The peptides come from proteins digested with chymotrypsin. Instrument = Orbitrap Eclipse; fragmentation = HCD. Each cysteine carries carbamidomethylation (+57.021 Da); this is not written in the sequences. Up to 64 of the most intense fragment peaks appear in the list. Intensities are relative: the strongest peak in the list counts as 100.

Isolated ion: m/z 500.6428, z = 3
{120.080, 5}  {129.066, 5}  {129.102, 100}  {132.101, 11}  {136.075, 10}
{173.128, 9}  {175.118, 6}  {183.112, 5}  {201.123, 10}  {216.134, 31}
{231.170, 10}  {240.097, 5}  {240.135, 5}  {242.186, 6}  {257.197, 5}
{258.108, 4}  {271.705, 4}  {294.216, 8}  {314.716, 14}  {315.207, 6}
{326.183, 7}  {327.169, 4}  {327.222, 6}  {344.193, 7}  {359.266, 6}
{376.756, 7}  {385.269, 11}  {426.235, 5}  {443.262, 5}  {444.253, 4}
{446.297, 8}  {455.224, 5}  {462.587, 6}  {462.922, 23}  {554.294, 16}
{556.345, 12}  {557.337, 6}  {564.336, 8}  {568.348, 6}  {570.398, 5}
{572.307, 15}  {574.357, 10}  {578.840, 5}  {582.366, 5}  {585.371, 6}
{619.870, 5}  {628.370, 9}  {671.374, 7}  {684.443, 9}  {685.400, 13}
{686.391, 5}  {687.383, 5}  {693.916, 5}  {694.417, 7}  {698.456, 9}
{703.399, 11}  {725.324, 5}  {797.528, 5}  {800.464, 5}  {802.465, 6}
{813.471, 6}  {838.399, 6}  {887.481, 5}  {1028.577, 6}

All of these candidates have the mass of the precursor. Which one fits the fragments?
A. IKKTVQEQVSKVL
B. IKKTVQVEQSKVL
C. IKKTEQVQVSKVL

Result: B, IKKTVQVEQSKVL.

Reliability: 99%
Identified fragments: y5-H2O 556.345 | y6 703.399 | y1 132.101 | y2 231.170 | y5 574.357 | b6 698.456 | y4 446.297 | internal-QSK-H2O 326.183 | y12^2 M+1 694.417 | internal-QSK 344.193 | y7 802.465 | y3 359.266 | b2 242.186 | internal-QSKV 443.262 | b7 797.528 | y12^2 693.916 | b5 570.398